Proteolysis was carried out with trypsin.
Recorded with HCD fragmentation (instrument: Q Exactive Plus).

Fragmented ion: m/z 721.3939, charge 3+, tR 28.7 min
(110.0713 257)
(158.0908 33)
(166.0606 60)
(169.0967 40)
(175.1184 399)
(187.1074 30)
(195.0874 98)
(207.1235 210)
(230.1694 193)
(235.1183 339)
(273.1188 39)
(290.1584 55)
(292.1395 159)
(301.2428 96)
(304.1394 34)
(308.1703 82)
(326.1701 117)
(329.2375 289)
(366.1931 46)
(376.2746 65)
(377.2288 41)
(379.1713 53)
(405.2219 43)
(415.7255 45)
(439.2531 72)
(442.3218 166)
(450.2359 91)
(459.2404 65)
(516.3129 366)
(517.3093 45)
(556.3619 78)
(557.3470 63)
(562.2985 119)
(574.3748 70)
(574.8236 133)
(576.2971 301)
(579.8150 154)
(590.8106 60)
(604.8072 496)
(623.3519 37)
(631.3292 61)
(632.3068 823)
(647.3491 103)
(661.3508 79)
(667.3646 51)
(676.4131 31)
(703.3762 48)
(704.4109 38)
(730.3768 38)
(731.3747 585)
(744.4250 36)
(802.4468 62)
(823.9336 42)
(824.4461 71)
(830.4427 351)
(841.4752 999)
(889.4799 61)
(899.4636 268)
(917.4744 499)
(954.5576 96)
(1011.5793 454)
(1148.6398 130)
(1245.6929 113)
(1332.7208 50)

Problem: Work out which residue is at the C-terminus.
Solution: Arginine, symbol R.

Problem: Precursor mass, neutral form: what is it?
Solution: 2161.160 Da; that is (m/z − 1.00728) times 3.

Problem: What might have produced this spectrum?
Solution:
- [+229.1629]-GTEDVVSPHGIPLDLLDR (prob. 99%)

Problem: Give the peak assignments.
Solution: 175.12 y1, 516.31 y4, 744.43 y6, 841.48 y7, 954.56 y8, 1011.58 y9, 1148.64 y10, 574.82 y10^2+, 1245.69 y11, 623.35 y11^2+, 1332.72 y12, 632.31 b4, 731.37 b5, 830.44 b6, 917.47 b7, 576.30 b9^2+, 604.81 b10^2+, 661.35 b11^2+, 823.93 b14^2+, 158.09 y1-NH3, 273.12 y2-NH3, 824.45 y7-NH3, 899.46 b7-H2O, 703.38 a5, 802.45 a6, 889.48 a7, 169.10 internal VS-H2O, 187.11 internal VS, 195.09 internal HG, 207.12 internal PH-CO, 235.12 internal PH, 292.14 internal PHG, 308.17 internal HGI, 326.17 internal PLD, 379.17 internal SPHG, 405.22 internal PHGI, 439.25 internal IPLD, 667.36 internal PLDLLD, 110.07 immonium H, 230.17 cleaved tag